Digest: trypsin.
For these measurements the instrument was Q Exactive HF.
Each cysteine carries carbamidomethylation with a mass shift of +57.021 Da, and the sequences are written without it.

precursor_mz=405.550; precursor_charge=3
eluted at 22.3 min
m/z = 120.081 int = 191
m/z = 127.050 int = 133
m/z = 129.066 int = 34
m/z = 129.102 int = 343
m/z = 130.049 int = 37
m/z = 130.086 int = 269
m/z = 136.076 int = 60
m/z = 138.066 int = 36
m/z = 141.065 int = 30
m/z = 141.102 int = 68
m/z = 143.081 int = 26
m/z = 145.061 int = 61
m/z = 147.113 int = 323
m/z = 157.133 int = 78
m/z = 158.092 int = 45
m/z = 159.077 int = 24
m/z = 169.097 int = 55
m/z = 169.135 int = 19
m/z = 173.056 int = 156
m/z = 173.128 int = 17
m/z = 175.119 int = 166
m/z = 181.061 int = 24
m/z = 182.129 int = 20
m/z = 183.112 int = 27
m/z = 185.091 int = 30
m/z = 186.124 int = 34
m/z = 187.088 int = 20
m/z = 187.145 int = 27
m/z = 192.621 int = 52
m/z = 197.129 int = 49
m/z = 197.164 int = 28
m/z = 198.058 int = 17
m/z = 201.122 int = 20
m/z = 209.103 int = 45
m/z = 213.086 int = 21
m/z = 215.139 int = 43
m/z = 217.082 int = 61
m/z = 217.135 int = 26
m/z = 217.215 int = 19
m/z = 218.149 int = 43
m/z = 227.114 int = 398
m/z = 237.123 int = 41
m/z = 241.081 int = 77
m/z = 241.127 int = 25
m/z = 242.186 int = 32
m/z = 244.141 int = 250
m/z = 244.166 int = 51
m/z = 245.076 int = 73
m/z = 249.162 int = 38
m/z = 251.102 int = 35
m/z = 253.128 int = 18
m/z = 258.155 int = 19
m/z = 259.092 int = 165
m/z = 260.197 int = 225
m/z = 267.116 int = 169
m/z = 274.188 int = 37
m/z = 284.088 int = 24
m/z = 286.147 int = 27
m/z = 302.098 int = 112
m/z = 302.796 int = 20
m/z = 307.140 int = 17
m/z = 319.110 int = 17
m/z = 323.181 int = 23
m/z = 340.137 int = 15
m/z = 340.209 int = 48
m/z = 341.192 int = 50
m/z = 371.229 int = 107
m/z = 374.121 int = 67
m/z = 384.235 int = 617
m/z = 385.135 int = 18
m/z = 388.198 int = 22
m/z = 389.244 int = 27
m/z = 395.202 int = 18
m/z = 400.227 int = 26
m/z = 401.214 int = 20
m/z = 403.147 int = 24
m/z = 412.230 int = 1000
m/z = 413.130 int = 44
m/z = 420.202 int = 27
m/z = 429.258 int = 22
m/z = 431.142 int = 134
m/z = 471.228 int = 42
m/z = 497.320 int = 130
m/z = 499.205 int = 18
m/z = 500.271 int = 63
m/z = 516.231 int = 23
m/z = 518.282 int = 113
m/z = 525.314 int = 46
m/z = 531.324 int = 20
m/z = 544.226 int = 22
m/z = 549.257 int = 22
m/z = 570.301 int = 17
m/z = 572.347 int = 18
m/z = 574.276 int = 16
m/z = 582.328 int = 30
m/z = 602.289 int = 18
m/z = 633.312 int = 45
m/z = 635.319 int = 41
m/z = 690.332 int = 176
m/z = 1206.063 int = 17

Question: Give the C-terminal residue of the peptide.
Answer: That is lysine (K).

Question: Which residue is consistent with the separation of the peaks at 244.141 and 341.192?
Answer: gap=97.051; residue=proline (P); residue mass=97.053

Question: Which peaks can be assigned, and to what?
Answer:
* 147.113 = y1 +K
* 260.197 = y2 +I
* 389.244 = y3 +E
* 518.282 = y4 +E
* 633.312 = y5 +D
* 690.332 = y6 +G
* 244.141 = b2 +SR
* 341.192 = b3 +P
* 412.230 = b4 +A
* 525.314 = b5 +I
* 129.102 = y1-18
* 130.086 = y1-17
* 242.186 = y2-18
* 371.229 = y3-18
* 500.271 = y4-18
* 227.114 = b2-17
* 323.181 = b3-18
* 395.202 = b4-17
* 384.235 = a4
* 497.320 = a5
* 141.102 = PA-28 internal
* 145.061 = GD-28 internal
* 169.097 = PA internal
* 173.056 = GD internal
* 217.082 = DE-28 internal
* 241.081 = EE-18 internal
* 245.076 = DE internal
* 259.092 = EE internal
* 284.088 = GDE-18 internal
* 302.098 = GDE internal
* 374.121 = DEE internal
* 431.142 = GDEE internal

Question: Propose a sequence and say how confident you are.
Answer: SRPAIGDEEIK
Est. probability: 99%

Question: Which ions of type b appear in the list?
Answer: b2, b3, b4 and b5.